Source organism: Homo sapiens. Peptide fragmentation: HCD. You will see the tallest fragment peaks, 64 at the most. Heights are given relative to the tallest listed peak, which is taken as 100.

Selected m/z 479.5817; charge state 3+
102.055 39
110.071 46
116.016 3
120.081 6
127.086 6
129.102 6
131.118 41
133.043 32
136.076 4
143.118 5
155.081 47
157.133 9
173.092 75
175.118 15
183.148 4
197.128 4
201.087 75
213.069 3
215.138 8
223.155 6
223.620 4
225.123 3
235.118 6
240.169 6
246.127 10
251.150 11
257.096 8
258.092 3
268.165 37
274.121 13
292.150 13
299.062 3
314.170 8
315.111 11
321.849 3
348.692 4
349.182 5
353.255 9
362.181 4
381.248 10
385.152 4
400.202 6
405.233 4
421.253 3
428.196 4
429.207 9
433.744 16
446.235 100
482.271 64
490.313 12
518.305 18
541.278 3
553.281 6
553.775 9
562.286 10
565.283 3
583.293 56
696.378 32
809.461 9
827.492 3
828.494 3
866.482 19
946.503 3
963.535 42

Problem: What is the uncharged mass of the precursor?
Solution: Using (m/z − 1.00728) × 3, the mass is 1435.723 Da.

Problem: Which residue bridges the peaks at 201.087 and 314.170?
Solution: The gap equals 113.083 and corresponds to leucine or isoleucine (L/I), which has a residue mass of 113.084.

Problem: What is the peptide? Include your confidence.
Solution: AELC(cam)PGLLHPSSR
Match confidence: 99%
Next best: -

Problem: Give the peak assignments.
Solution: y1 at 175.118; y3 at 349.182; y4 at 446.235; y4++ at 223.620; y5 at 583.293; y5++ at 292.150; y6 at 696.378; y6++ at 348.692; y7 at 809.461; y7++ at 405.233; y8 at 866.482; y8++ at 433.744; y9 at 963.535; y9++ at 482.271; y10++ at 562.286; b2 at 201.087; b3 at 314.170; y4-NH3 at 429.207; y5-H2O at 565.283; y9-NH3 at 946.503; y10-H2O++ at 553.281; y10-NH3++ at 553.775; a2 at 173.092; internal-PG-CO at 127.086; internal-PG at 155.081; internal-LH-CO at 223.155; internal-HP at 235.118; internal-LC(cam)-CO at 246.127; internal-LH at 251.150; internal-C(cam)P at 258.092; internal-PGL at 268.165; internal-LC(cam) at 274.121; internal-C(cam)PG at 315.111; internal-PGLL at 381.248; internal-GLLH at 421.253; internal-LC(cam)PG at 428.196; internal-PGLLH at 518.305; imm. E at 102.055; imm. H at 110.071; imm. C(cam) at 133.043

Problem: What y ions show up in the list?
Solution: y1, y3, y4, y5, y6, y7, y8, y9 and y10.

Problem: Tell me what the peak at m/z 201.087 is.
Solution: At m/z 201.087: b2, corresponding to the first 2 residues (AE), charge 1+.